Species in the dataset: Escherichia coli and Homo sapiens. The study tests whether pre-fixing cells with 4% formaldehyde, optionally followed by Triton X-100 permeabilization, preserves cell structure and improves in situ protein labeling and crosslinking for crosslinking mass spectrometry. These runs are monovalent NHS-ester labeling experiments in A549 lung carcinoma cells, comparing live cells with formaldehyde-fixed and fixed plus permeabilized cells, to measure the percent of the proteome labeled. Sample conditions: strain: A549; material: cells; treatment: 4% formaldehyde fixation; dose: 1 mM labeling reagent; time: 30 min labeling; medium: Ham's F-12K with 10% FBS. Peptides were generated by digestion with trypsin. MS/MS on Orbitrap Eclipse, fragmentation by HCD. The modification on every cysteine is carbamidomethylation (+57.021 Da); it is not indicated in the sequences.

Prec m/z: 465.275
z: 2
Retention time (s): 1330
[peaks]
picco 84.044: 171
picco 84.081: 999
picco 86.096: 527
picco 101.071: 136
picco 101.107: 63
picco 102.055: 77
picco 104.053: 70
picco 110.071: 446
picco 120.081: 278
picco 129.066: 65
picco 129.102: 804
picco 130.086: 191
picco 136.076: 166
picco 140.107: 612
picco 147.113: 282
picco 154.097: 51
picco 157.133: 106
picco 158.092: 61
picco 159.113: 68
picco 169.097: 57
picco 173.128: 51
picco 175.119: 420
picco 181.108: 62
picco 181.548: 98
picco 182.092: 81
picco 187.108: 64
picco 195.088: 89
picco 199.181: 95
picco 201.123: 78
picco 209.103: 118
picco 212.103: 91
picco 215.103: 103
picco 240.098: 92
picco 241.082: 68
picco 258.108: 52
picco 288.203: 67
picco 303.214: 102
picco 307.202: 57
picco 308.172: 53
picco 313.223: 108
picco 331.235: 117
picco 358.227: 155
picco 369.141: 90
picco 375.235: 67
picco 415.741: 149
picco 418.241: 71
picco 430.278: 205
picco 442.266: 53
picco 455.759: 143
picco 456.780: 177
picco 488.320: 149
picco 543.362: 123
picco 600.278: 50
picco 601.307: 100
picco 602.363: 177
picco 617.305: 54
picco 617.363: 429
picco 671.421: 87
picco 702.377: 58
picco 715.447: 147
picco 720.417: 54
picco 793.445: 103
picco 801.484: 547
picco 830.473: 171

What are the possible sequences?
VDIK(+56.03)DRK (confidence 90%)

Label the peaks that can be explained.
immonium K-NH3 at 84.08 | immonium L/I at 86.10 | immonium K at 101.11 | y(1)-H2O at 129.10 | y(1)-NH3 at 130.09 | y(1) at 147.11 | a(2) at 187.11 | b(2) at 215.10 | y(2) at 303.21 | y(5)++ at 358.23 | y(6)++ at 415.74 | y(3) at 418.24 | y(4) at 602.36 | y(5) at 715.45 | y(6) at 830.47

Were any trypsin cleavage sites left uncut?
1: after R6.

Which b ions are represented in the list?
b2.

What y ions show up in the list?
y1, y2, y3, y4, y5 and y6.

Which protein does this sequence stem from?
GTP-binding nuclear protein Ran (RAN, P62826, Homo sapiens), residues 124 to 130.